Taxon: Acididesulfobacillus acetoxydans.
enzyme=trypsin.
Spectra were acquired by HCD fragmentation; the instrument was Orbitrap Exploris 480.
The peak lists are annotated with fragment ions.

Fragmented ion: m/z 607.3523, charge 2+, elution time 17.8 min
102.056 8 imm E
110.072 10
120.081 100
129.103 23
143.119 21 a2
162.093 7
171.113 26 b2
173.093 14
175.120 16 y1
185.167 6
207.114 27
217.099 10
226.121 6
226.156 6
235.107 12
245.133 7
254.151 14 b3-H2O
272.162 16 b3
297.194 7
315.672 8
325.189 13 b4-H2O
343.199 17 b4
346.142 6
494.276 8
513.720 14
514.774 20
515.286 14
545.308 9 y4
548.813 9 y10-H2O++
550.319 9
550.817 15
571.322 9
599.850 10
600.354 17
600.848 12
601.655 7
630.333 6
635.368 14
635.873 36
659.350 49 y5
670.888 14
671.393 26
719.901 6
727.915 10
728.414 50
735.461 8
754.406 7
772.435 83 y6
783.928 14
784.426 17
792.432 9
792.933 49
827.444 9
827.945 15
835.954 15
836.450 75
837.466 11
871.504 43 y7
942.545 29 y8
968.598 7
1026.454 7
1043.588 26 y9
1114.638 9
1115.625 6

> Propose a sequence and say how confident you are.
VATAVLNEQIR
Chance of being right: 99%

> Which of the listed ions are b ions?
b2, b3 and b4.